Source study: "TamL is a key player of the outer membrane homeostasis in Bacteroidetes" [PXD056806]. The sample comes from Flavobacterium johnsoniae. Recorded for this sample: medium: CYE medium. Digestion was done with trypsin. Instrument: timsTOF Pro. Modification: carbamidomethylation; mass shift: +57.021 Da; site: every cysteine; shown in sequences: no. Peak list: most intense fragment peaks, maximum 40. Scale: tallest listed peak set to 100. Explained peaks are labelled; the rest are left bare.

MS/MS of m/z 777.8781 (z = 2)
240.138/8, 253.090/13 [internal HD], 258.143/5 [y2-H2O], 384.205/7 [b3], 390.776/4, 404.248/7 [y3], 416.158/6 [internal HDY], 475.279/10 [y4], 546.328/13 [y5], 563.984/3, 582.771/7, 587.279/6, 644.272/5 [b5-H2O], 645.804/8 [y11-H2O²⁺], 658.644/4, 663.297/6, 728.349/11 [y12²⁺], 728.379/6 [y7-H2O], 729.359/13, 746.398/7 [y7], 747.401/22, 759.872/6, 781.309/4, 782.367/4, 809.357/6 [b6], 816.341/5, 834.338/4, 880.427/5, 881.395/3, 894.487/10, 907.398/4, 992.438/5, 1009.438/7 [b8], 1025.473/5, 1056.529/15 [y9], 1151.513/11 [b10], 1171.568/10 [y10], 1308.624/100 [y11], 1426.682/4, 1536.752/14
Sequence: VFHDYFAEAAKEK [confident, 99%]
Explained intensity: 63% | Cleavages seen: 8 of 12 | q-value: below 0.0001 | Precursor neutral mass: 1553.742 Da | Order taken from the database: Y5-F6, A7-E8, K11-K13